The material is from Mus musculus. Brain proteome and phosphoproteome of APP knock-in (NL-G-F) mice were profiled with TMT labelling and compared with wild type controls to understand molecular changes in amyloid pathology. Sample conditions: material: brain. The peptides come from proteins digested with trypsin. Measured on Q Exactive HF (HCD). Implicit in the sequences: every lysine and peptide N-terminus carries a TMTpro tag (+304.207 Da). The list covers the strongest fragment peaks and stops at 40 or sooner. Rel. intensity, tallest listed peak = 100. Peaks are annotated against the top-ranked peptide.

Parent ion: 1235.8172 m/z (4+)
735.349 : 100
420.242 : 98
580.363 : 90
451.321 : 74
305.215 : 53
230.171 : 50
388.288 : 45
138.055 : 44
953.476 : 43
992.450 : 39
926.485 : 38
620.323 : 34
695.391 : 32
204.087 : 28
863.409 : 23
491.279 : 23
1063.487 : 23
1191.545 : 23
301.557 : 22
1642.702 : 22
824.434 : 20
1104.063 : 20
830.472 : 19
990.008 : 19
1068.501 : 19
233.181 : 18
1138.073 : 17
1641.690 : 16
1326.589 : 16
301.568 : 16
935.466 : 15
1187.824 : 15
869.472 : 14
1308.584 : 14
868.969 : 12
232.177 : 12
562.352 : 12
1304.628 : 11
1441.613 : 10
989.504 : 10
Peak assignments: cleaved tag at 305.22, b1 at 420.24, y1 at 451.32, b2 at 491.28, y2-18 at 562.35, y2 at 580.36, b3 at 620.32, y3 at 695.39, b4 at 735.35, y4 at 824.43, internal PGKQD at 830.47, b5 at 863.41, b10^2+ at 868.97, b10^2+ iso1 at 869.47, y5-18 at 935.47, y5 at 953.48, b6 at 992.45, b7 at 1063.49, y6 at 1068.50, b8 at 1191.55, b9 at 1304.63, y8-18 at 1308.58, y8 at 1326.59, y9 at 1441.61, y11 at 1641.69, y11 iso1 at 1642.70
What it could be:
1. DAEDQEAQLKNGS[Phospho]LDS[Phospho]PGKQDAEDEEDEEDEK, 99%
Modified residues: phosphorylation on S13 and phosphorylation on S16
Molecular formula: C173[13C]28H321N43[15N]8O87P2
Calculated monoisotopic mass: 4939.2439 Da
Precursor mass error: -0.9 ppm
Explained intensity: 71%
Bonds covered: 19 of 31
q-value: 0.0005
Source protein: Nuclear migration protein nudC (Nudc, O35685)
Organism: Mus musculus
Precursor neutral mass: 4939.240 Da
Order taken from the database: N11-D21, A22-E23